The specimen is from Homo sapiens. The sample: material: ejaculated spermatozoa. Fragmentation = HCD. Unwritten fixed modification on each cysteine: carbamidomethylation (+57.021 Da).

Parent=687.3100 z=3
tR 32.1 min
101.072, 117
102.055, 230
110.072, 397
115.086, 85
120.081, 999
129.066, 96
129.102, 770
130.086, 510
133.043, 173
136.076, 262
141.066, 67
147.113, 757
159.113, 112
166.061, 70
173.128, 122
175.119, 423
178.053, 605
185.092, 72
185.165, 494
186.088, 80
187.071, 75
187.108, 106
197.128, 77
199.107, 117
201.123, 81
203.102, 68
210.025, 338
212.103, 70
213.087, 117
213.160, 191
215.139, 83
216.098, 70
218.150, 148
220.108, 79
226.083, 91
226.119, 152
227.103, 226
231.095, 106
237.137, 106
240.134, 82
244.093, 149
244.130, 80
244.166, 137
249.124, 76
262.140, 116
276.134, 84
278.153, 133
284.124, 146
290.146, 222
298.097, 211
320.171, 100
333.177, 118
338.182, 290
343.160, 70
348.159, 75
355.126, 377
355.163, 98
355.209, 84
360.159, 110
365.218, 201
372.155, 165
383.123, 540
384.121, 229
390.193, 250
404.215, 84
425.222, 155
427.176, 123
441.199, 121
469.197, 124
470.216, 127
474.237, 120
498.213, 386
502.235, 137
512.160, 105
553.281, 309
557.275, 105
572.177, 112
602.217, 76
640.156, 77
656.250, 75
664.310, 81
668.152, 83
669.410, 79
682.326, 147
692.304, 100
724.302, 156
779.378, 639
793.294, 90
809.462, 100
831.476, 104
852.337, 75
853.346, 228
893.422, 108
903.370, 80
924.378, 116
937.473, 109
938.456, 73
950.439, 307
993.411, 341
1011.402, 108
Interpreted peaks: 147.113 = y1 | 278.153 = y2 | 425.222 = y3 | 553.281 = y5 | 682.326 = y6 | 779.378 = y7 | 390.193 = y7²⁺ | 893.422 = y8 | 950.439 = y9 | 201.123 = b2 | 338.182 = b3 | 498.213 = b4 | 724.302 = b6 | 853.346 = b7 | 427.176 = b7²⁺ | 924.378 = b8 | 129.102 = y1-H2O | 130.086 = y1-NH3 | 664.310 = y6-H2O | 320.171 = b3-H2O | 993.411 = b9-H2O | 173.128 = a2 | 470.216 = a4 | 226.119 = int. SVG-H2O | 244.130 = int. SVG | 276.134 = int. GAF | 284.124 = int. PEG | 355.163 = int. PEGA | 102.055 = immonium E | 110.072 = immonium H | 120.081 = immonium F | 133.043 = immonium C(cam)
Peptide: SIHCPEEASVGNPEGAFMK - 99%
Mods: only the fixed ones
Formula: C87H134N24O30S2
Intensity explained: 47%
Bond coverage: 14 of 18
Protein match: Leucine-rich repeat-containing protein 37B (LRRC37B, Q96QE4)
Taxon: Homo sapiens
Order not fixed by the main ion series: S1-I2, P5-E6, S9-V10, G15-A16